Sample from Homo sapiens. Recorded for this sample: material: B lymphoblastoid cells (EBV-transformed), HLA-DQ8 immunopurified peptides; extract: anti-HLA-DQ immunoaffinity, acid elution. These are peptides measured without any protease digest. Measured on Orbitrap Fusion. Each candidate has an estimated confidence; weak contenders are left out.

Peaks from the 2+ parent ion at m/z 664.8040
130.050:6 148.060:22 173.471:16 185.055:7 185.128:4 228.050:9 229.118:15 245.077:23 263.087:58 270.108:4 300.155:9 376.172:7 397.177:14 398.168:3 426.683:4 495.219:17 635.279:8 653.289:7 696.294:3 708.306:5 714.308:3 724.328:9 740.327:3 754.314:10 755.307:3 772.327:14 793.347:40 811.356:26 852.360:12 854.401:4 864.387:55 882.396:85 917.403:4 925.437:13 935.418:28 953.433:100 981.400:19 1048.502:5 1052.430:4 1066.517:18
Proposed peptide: APAGPGDSASAALDE [secure]
Theoretical neutral mass: 1327.5892 Da
Bond coverage: 7 of 14
Observed mass: 1327.593 Da
What each peak is: 148.060 is y1; 263.087 is y2; 376.172 is y3; 653.289 is b8; 724.328 is b9; 811.356 is b10; 882.396 is b11; 953.433 is b12; 1066.517 is b13; 130.050 is y1-18; 245.077 is y2-18; 635.279 is b8-18; 793.347 is b10-18; 864.387 is b11-18; 935.418 is b12-18; 1048.502 is b13-18; 854.401 is a11; 925.437 is a12; 185.128 is int(AL); 229.118 is int(LD); 270.108 is int(PGD); 300.155 is int(ALD); 495.219 is int(PAGPGD)